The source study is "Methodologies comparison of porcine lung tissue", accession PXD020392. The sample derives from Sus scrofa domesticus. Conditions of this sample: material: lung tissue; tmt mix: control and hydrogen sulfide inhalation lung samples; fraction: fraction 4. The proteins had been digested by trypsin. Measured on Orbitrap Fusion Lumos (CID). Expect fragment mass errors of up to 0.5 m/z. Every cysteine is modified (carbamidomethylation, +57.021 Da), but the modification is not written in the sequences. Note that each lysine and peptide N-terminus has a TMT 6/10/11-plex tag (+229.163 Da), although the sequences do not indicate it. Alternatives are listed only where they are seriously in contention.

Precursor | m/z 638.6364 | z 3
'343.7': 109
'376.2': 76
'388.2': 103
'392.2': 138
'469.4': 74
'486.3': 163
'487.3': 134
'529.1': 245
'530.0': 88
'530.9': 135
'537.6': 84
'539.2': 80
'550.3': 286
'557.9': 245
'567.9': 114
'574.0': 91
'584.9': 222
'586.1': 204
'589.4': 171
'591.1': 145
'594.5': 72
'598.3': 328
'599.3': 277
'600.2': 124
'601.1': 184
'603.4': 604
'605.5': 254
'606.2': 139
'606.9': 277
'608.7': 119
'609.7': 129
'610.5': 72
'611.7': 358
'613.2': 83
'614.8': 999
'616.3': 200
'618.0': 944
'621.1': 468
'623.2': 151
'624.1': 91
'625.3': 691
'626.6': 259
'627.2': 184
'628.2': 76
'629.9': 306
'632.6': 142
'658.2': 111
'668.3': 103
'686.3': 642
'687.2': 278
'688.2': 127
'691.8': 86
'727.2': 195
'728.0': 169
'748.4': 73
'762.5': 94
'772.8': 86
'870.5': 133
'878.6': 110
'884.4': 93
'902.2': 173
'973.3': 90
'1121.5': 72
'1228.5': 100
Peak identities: 392.2 y3 +GCR; 529.1 y4 +H; 902.2 y7 +EED; 973.3 y8 +A; 537.6 y9²⁺ +T; 1228.5 y11 +PG; 614.8 y11²⁺; 658.2 y12²⁺ +S; 486.3 b3 +AGQ; 686.3 b5 +LS; 870.5 b15²⁺; 668.3 b5-H2O; 632.6 precursor-H2O³⁺; 530.0 y4 isotope; 687.2 b5 isotope
Candidates, best first:
  AGQLSPGTAEEDHGCR [99%]
Elemental formula: C74[13C]4H125N24[15N]O29S; Calculated mass: 1912.8900 Da; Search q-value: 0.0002; Neutral mass: 1912.887 Da; Order not fixed by the main ion series: A1-Q3, P6-G7, E10-D12, G14-C15